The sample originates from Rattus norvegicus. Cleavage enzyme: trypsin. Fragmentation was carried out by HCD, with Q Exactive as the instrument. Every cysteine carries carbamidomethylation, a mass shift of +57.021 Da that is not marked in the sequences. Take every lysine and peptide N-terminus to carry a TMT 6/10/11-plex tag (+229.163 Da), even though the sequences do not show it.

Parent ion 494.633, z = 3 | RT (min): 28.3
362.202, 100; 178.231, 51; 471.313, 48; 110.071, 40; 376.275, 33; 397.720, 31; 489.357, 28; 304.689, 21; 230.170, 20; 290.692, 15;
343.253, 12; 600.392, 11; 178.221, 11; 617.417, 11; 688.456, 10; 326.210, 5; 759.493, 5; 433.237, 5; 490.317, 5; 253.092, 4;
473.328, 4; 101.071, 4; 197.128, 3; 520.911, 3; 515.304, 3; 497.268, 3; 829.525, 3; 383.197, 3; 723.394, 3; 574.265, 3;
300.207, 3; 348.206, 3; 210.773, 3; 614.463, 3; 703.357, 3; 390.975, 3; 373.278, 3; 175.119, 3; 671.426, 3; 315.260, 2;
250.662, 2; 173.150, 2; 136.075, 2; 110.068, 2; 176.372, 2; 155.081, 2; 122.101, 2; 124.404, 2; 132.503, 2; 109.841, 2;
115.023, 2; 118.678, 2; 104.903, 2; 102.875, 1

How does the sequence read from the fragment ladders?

Neutral precursor mass: 1480.877 Da, from m/z 494.633 at charge 3+.

Stepping through the y ions from the C-terminus, beginning from water plus a proton (19.018):
y1 376.275: +357.257 = K(+229.16)
y2 489.357: +113.082 = L/I
y3 617.417: +128.060 = Q
y4 688.456: +71.039 = A
y5 759.493: +71.037 = A
MH+ minus the last y ion: 722.39 = an unread stretch

The b series goes from the N-terminus, and its starting value is a proton (1.007):
b1 343.253: +342.246 = L/I with the terminal +229.16
b2 471.313: +128.060 = Q
b4 723.394: +252.081 = a gap that may be D + H (this step gives no order)

So far the sequence reads LQ{252.081}AAQLK, with masses in place of the unread parts. L stands for leucine or isoleucine, which have the same mass.

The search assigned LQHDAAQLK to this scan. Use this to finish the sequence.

HD weighs 252.086, for the gap of 252.081.
Its calculated mass is 1480.877 Da, and the precursor gives 1480.877.

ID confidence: confident, 99%
Peak assignments:
- Q immonium, 101.07
- H immonium, 110.07
- intact tag, 230.17
- internal-HD, 253.09
- b3 2+, 304.69
- a1, 315.26
- b1, 343.25
- b4 2+, 362.20
- y1, 376.28
- b5 2+, 397.72
- b6 2+, 433.24
- b2, 471.31
- y2, 489.36
- b7 2+, 497.27
- y3-NH3, 600.39
- y3, 617.42
- y4-NH3, 671.43
- y4, 688.46
- b4, 723.39
- y5, 759.49